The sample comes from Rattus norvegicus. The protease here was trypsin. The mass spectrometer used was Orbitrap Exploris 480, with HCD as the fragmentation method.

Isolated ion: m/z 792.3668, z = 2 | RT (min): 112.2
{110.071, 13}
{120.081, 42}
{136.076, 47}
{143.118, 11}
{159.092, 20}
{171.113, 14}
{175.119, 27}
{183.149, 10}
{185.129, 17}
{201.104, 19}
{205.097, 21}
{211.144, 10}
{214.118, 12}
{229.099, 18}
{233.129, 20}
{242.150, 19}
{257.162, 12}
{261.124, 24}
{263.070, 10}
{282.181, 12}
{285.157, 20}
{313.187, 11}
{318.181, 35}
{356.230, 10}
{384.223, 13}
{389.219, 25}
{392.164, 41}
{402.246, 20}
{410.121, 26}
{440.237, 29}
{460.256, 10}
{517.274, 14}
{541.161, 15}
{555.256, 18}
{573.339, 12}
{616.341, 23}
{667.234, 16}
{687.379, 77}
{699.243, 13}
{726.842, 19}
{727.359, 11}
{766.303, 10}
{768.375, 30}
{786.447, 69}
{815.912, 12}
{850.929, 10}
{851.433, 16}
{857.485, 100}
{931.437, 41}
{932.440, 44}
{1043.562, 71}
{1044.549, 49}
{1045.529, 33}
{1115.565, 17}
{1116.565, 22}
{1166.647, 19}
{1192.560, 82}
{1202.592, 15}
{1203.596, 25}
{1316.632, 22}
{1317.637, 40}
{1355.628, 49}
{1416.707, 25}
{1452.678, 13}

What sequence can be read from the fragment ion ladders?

The precursor at m/z 792.3668, charge 2+, has a neutral mass of 1582.719 Da.

y series read C-terminus first; origin at water plus a proton (19.018):
y1 175.119: +156.101 = R
y3 402.246: +227.127 = a gap, perhaps A + R, or L/I + N, or Q + V
y4 517.274: +115.028 = D
y5 616.341: +99.067 = V
y6 687.379: +71.038 = A
y7 786.447: +99.068 = V
y8 857.485: +71.038 = A
y9 1043.562: +186.077 = W
y10 1192.560: +148.998 = C(+45.99)
y11 1355.628: +163.068 = Y
y12 1452.678: +97.050 = P
From: last y ion; to: whole peptide (MH+); difference: 131.05 = M

b series, N-terminal residue first, counted from a proton (1.007):
b2 229.099: +228.092 = a gap, perhaps D + L/I, or E + V, or M + P, or N + N
b3 392.164: +163.065 = Y
b4 541.161: +148.997 = C(+45.99)

These steps get as far as MPYC(mmts)WAVAVD<gap 227.127>R, leaving the gaps open.

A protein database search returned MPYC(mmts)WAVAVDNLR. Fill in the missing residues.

227.127: NL, 227.127 by calculation
Whole peptide: calculated 1582.709 Da, measured 1582.719.

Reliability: near certain
Fragment assignments:
175.119	y1 +R
402.246	y3 +NL
517.274	y4 +D
616.341	y5 +V
687.379	y6 +A
786.447	y7 +V
857.485	y8 +A
1043.562	y9 +W
1192.560	y10 +C(mmts)
1355.628	y11 +Y
1452.678	y12 +P
726.842	y12^2
229.099	b2 +MP
392.164	b3 +Y
541.161	b4 +C(mmts)
201.104	a2
143.118	internal-AV-CO
171.113	internal-AV
233.129	internal-PY-CO
242.150	internal-AVA
261.124	internal-PY
410.121	internal-PYC(mmts)
667.234	internal-PYC(mmts)WA
766.303	internal-PYC(mmts)WAV
136.076	immonium Y
159.092	immonium W